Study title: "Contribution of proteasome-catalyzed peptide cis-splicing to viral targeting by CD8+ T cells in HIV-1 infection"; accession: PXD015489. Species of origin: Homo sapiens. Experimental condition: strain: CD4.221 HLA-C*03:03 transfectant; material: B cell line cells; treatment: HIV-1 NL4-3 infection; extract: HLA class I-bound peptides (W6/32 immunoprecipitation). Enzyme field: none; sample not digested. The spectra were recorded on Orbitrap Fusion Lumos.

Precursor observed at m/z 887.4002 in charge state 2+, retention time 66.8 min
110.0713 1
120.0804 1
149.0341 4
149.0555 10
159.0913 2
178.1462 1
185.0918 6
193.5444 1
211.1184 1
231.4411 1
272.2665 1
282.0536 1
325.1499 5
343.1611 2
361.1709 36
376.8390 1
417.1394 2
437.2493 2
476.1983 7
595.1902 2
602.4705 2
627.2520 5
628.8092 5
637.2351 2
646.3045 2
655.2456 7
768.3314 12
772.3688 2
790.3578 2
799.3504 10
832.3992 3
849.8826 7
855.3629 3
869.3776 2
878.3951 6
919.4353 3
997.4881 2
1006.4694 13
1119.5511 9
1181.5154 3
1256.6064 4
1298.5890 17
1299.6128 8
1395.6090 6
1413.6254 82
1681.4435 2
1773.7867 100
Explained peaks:
* 1773.7867 = prec
* 1413.6254 = b12
* 361.1709 = y4
* 1298.5890 = b11
* 1006.4694 = y10
* 768.3314 = b6
* 799.3504 = b14 2+
* 1119.5511 = y11
* 849.8826 = b15 2+
* 655.2456 = b5
* 476.1983 = y5
* 878.3951 = prec-H2O 2+
* 1395.6090 = b12-H2O
* 185.0918 = internal PS
* 628.8092 = y12 2+
* 627.2520 = a5
* 1256.6064 = y12
* 919.4353 = y9
* 1181.5154 = b10-H2O
* 832.3992 = y8
* 855.3629 = b7
* 790.3578 = b14-H2O 2+
* 637.2351 = b5-H2O
* 159.0913 = imm. W
* 772.3688 = y14 2+
* 417.1394 = b3
* 343.1611 = y4-H2O
* 110.0713 = imm. H
Peptide call: DDWTHLSSKEVDPSTG (confident)
Modifications: none
Elemental formula: C75H112N20O30
Explained intensity: 88%
Protein: Sequestosome-1 (SQSTM1, Q13501)
Protein's organism: Homo sapiens
Observed mass: 1772.786 Da